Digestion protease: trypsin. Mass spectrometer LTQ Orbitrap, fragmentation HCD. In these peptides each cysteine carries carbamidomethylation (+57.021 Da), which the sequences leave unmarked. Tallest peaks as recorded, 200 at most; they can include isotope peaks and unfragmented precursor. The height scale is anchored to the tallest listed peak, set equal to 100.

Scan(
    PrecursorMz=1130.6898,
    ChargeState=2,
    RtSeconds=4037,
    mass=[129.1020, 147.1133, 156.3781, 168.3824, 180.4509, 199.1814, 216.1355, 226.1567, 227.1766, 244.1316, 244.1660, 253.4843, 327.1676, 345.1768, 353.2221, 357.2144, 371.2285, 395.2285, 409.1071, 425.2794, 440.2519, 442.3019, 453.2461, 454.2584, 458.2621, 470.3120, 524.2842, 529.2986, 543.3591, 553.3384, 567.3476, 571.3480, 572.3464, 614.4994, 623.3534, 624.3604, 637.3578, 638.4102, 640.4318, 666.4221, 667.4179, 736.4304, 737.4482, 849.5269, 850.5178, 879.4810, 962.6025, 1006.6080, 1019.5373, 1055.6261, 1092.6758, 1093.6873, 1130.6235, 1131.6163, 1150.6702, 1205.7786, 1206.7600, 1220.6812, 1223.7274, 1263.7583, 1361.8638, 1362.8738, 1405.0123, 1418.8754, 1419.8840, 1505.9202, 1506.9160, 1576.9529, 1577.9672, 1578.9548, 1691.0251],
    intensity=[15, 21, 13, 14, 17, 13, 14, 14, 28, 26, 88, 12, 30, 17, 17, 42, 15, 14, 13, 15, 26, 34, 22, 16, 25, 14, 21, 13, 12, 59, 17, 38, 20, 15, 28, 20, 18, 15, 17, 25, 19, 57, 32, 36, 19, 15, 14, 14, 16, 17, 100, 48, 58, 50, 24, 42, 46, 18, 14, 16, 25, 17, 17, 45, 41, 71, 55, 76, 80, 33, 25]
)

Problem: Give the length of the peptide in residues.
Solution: Peptide length = 23 residues.

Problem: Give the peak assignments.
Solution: 147.1133 [y1 +K], 244.1660 [y2 +P], 640.4318 [y6], 1092.6758 [y10], 1205.7786 [y11 +L], 1361.8638 [y13 +GV], 1418.8754 [y14 +G], 1505.9202 [y15 +S], 1576.9529 [y16 +A], 227.1766 [b2 +LL], 371.2285 [b4 +SG], 571.3480 [b6 +VT], 1055.6261 [b12], 129.1020 [y1-H2O], 226.1567 [y2-H2O], 353.2221 [b4-H2O], 553.3384 [b6-H2O], 666.4221 [b7-H2O], 737.4482 [b8-H2O], 1150.6702 [b13-H2O], 199.1814 [a2], 244.1316 [int SGV], 345.1768 [int SGVT], 357.2144 [int LSGV], 453.2461 [int PNIQ], 524.2842 [int PNIQA], 623.3534 [int PNIQAV], 572.3464 [b6 M+1], 624.3604 [int PNIQAV M+1], 1093.6873 [y10 M+1], 1362.8738 [y13 M+1], 1419.8840 [y14 M+1], 1506.9160 [y15 M+1], 1577.9672 [y16 M+1]

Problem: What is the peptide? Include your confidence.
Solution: LLSGVTIASGGVLPNIQAVLLPK
Certainty: 99%